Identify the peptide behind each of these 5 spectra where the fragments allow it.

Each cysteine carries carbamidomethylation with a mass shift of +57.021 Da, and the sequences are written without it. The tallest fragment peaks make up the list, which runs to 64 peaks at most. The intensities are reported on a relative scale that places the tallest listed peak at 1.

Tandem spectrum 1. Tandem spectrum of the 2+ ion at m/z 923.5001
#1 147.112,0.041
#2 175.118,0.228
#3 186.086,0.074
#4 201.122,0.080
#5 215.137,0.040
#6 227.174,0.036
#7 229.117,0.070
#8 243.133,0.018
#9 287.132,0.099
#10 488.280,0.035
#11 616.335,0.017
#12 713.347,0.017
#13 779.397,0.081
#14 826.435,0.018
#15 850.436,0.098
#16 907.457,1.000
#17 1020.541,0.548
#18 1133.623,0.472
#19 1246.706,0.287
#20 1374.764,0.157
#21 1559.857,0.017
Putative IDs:
1. EIVEKILSVADSNKDGK isolated at M+1 (weak)
2. GQTVLRITPDMMATLAK (very weak)
Identified fragments (best match): 1374.764 = y13 | 147.112 = y1 | 215.137 = a2 | 243.133 = b2

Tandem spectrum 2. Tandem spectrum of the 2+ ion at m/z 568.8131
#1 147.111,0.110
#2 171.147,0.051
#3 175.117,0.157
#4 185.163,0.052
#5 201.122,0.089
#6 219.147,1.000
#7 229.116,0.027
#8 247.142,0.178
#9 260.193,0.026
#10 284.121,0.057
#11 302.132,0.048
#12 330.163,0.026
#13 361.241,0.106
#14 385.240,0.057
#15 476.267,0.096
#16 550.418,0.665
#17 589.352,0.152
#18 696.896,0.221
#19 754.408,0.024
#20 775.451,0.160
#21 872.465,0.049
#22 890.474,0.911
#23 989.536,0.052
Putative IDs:
1. FVN(+0.98)SVIN(+0.98)TLK (very strong)
Theoretical neutral mass: 1135.6125 Da; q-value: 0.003; Protein: BPI fold-containing family A member 2 (BPIFA2, Q96DR5)
Identified fragments: 219.147 = a2 | 890.474 = y8 | 247.142 = b2 | 775.451 = y7 | 589.352 = y5 | 147.111 = y1 | 361.241 = y3 | 476.267 = y4 | 201.122 = IN(+0.98)-CO internal | 284.121 = VN(+0.98)S-H2O internal | 989.536 = y9 | 872.465 = y8-H2O | 302.132 = VN(+0.98)S internal | 229.116 = IN(+0.98) internal | 260.193 = y2 | 330.163 = IN(+0.98)T internal

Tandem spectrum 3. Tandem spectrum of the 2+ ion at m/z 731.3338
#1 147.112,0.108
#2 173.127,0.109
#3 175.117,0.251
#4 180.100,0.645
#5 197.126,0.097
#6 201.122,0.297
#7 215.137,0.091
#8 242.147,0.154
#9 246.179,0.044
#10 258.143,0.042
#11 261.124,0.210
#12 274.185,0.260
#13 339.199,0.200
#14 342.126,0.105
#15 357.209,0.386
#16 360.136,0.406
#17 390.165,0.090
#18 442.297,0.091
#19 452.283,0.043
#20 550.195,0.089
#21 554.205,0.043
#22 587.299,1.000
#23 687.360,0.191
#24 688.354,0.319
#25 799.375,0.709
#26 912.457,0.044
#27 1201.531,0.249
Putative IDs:
1. LM(+15.99)Q(+0.98)CLPN(+0.98)PEDVK (very strong)
Theoretical neutral mass: 1460.6527 Da; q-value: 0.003; Protein: C4b-binding protein alpha chain (C4BPA, P04003)
Identified fragments: 587.299 = y5 | 799.375 = y7 | 1201.531 = y10 | 261.124 = b2 | 147.112 = y1 | 342.126 = N(+0.98)PE internal | 197.126 = b2-CH4SO | 390.165 = b3 | 550.195 = b4 | 246.179 = y2 | 912.457 = y8 | 554.205 = PN(+0.98)PED internal

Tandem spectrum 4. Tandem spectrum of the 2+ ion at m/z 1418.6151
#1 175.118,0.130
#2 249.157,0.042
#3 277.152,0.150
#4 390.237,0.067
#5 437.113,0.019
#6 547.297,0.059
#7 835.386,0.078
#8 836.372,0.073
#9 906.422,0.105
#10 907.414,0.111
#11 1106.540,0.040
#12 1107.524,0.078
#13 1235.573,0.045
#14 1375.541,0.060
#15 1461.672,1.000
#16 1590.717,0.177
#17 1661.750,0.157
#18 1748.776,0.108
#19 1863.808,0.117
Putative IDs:
1. YLLFCM(+15.99)EN(+0.98)SAEPEQ(+0.98)SLACQCLVR (moderate)
2. YLLFCM(+15.99)EN(+0.98)SAEPEQSLACQ(+0.98)CLVR (very weak)
Protein: Beta-lactoglobulin (LGB, P02754)
Identified fragments (best match): 1461.672 = y12 | 1590.717 = y13 | 1661.750 = y14 | 277.152 = b2 | 175.118 = y1 | 1863.808 = y16 | 1748.776 = y15 | 906.422 = y7 | 835.386 = y6 | 390.237 = b3 | 1375.541 = b11 | 547.297 = y4 | 1235.573 = y10 | 249.157 = a2 | 1106.540 = y9 | 437.113 = CM(+15.99)E internal

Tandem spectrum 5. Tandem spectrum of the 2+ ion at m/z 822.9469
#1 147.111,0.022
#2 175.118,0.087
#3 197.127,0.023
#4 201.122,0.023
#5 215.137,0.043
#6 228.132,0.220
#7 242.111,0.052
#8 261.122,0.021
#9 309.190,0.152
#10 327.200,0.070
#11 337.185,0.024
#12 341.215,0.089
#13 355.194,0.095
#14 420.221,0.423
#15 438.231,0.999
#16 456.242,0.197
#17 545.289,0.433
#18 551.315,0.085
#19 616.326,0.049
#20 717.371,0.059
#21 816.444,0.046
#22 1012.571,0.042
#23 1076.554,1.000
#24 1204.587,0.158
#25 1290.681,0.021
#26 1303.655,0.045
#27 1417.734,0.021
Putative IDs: none found

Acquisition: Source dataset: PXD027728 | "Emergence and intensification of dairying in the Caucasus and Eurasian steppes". The sample comes from Homo sapiens. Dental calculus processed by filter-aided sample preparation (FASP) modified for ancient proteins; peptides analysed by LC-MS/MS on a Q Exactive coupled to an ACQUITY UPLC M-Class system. The digesting enzyme was trypsin. Tandem mass spectra were obtained on Q Exactive.